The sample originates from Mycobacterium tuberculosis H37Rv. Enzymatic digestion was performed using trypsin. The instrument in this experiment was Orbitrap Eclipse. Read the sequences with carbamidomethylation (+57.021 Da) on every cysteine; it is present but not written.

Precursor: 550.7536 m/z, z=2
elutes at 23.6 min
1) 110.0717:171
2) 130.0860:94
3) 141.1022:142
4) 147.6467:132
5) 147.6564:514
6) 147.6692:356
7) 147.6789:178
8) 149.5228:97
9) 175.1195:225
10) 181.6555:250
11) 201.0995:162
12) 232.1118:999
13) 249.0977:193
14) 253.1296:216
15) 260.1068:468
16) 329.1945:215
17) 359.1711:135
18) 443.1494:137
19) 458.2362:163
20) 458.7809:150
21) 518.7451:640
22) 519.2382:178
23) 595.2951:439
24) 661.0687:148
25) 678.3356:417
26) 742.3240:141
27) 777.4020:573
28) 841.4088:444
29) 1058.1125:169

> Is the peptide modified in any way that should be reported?
Yes, the peptide bears oxidation on M4.

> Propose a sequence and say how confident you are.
{"CVVM[Oxidation]HEGPR": "confident"}

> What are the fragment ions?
{"y1": 175.12, "y3": 329.19, "y4": 458.24, "y5": 595.30, "y6": 742.32, "y7": 841.41, "b2": 260.11, "b3": 359.17, "y6-CH4SO": 678.34, "y7-CH4SO": 777.40, "a2": 232.11, "immonium H": 110.07}

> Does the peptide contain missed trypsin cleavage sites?
Missed sites: 0.

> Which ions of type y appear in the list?
y1, y3, y4, y5, y6 and y7.

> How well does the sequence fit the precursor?
A theoretical m/z of 550.7524 puts the error at +2.1 ppm.